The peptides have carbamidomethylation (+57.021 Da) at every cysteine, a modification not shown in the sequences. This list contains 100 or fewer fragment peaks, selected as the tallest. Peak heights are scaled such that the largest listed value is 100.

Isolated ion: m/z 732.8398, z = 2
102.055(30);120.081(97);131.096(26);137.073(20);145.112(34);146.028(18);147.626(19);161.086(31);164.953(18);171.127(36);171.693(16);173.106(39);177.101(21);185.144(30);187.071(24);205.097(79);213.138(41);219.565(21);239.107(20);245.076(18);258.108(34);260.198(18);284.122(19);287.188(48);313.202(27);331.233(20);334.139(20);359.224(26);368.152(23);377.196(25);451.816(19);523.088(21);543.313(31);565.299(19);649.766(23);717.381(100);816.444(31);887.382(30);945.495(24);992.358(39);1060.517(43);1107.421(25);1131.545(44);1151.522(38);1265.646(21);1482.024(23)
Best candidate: FGEADEVSSPDALK, fairly confident
Elemental formula: C63H97N15O25; Calculated mass: 1463.6780 Da; Bonds covered: 9 of 13; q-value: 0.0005; Specificity: one end was not made by the enzyme; Order taken from the database: F1-G2, P10-D11, L13-K14
Ions assigned:
102.055: imm E
120.081: imm F
177.101: a2
205.097: b2
258.108: int. GEA
260.198: y2
284.122: int. PDA
331.233: y3
334.139: b3
543.313: y5
717.381: y7
816.444: y8
945.495: y9
1060.517: y10
1131.545: y11

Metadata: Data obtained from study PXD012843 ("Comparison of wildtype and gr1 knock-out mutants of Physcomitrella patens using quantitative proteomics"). The sample under study is from Physcomitrium patens. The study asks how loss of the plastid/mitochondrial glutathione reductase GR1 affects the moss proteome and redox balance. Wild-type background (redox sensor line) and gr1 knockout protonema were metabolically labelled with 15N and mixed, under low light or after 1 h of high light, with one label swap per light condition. Experimental condition: material: protonema; treatment: high light; time: 1 h; mixed genotypes: wild type background (plastid roGFP2 sensor line) and gr1 knockout. Digestion enzyme: trypsin. Acquired on Q Exactive with HCD.